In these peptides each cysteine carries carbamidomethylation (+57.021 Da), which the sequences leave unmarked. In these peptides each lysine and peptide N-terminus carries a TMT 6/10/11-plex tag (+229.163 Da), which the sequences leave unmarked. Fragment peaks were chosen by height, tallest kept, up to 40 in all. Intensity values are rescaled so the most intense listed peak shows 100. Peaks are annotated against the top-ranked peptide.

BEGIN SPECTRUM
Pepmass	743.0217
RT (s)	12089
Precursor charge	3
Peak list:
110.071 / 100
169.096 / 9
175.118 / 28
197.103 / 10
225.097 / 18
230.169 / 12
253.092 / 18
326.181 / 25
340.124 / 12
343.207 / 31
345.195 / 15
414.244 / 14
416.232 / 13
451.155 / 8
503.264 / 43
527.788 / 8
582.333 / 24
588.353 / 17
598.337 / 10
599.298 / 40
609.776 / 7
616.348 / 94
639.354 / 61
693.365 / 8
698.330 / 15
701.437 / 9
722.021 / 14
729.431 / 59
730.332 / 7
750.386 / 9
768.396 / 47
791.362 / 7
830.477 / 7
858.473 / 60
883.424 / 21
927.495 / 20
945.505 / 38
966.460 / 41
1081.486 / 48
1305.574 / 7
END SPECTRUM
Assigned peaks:
m/z 110.07: immonium H
m/z 169.10: internal PA
m/z 175.12: y1
m/z 197.10: internal SH-CO
m/z 225.10: internal SH
m/z 230.17: whole tag
m/z 253.09: internal HD
m/z 326.18: y3-NH3
m/z 340.12: internal SHD
m/z 343.21: y3
m/z 345.20: b1
m/z 414.24: y4
m/z 416.23: b2
m/z 503.26: b3
m/z 582.33: y6
m/z 588.35: a4
m/z 598.34: b4-H2O
m/z 599.30: b9++
m/z 616.35: b4
m/z 639.35: y7
m/z 701.44: a5
m/z 729.43: b5
m/z 730.33: b11++
m/z 750.39: y8-H2O
m/z 768.40: y8
m/z 830.48: a6
m/z 858.47: b6
m/z 883.42: y9
m/z 927.50: b7-H2O
m/z 945.51: b7
m/z 966.46: y10-CH4SO
m/z 1081.49: y11-CH4SO
m/z 1305.57: y13-CH4SO
Sequence: DASLIESHDM(+15.99)DEGPAAPAR
Match confidence: 99%
Not ruled out: n/a
PTMs: oxidation on M10; Chemical formula: C89[13C]4H148N25[15N]O35S; Precursor mass error: +0.3 ppm; Bond coverage: 15 of 18; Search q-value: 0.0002; Source protein: Intraflagellar transport protein 46 (IFT46, A2T2X4); Position in protein: 56-74; Neutral mass: 2226.043 Da; Order taken from the database: H8-D9, P14-A15, P17-A18

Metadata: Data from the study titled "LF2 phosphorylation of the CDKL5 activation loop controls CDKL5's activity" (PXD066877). The sample originates from Chlamydomonas reinhardtii. Experimental condition: method: TMT 6-plex, Q Exactive Plus. The proteins had been digested by trypsin. The experiment used HCD for fragmentation.